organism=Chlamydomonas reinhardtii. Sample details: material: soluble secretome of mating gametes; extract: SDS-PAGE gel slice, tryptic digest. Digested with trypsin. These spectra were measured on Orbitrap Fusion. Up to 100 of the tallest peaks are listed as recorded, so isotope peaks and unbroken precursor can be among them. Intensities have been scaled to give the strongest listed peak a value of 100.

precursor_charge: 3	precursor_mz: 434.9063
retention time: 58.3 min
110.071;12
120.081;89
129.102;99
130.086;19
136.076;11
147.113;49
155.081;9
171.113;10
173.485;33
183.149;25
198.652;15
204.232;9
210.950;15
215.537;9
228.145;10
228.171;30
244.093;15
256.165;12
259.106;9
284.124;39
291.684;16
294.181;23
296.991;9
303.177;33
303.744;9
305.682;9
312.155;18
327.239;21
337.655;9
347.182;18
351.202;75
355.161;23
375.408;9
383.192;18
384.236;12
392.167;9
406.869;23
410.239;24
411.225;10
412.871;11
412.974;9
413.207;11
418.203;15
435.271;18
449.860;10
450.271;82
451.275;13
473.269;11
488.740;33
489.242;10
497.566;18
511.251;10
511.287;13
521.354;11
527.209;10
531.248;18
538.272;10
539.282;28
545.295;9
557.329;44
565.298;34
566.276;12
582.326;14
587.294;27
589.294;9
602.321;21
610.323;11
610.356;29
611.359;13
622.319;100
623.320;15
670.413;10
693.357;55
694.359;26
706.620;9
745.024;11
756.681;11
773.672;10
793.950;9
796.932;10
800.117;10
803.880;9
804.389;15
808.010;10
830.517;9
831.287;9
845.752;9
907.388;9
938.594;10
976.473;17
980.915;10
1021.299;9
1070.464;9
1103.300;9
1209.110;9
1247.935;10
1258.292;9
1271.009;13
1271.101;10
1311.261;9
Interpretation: VKVPGEAGDVGFK (prob. 99%)
Modifications: none | Molecular formula: C59H95N15O18 | Theoretical neutral mass: 1301.6980 Da | Mass error: -0.7 ppm | Species: Chlamydomonas reinhardtii | Measured neutral mass: 1301.697 Da | Stretches of unproven order: P4-E6
Assigned peaks: 120.081 -> imm(F); 129.102 -> y1-H2O; 130.086 -> y1-NH3; 147.113 -> y1; 228.171 -> b2; 244.093 -> int. AGD; 284.124 -> int. PGE; 294.181 -> y2; 305.682 -> b6²⁺; 327.239 -> b3; 347.182 -> y7²⁺; 351.202 -> y3; 355.161 -> int. PGEA; 383.192 -> int. VPGE; 450.271 -> y4; 451.275 -> y4 M+1; 488.740 -> y10²⁺; 489.242 -> y10²⁺ M+1; 527.209 -> int. PGEAGD; 538.272 -> y11²⁺; 565.298 -> y5; 602.321 -> y12²⁺; 610.356 -> b6; 611.359 -> b6 M+1; 622.319 -> y6; 623.320 -> y6 M+1; 693.357 -> y7; 694.359 -> y7 M+1; 804.389 -> y8-H2O; 976.473 -> y10